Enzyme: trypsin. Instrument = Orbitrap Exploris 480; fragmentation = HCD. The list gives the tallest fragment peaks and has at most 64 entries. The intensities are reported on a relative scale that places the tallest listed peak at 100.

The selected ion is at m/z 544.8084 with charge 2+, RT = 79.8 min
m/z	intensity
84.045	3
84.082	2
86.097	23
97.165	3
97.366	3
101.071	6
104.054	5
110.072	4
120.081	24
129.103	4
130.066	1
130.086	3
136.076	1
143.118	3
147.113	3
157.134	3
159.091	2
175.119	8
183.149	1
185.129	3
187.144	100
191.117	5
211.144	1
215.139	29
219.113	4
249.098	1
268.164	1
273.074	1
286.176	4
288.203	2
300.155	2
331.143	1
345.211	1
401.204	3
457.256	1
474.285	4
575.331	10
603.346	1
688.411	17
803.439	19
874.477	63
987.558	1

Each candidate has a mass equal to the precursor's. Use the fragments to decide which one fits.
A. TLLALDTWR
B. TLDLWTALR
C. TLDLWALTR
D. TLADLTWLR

Answer: D
Compare the matched b and y ions: 4 for A, 5 for B, 4 for C and 11 for D.

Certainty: confident, 99%
Matched peaks: Imm-L/I at 86.097, int LA-CO at 157.134, Imm-W at 159.091, y1 at 175.119, int LA at 185.129, a2 at 187.144, b2 at 215.139, b3-H2O at 268.164, b3 at 286.176, y2 at 288.203, int LAD at 300.155, b4 at 401.204, y3-NH3 at 457.256, y3 at 474.285, y4 at 575.331, y5 at 688.411, y6 at 803.439, y7 at 874.477, y8 at 987.558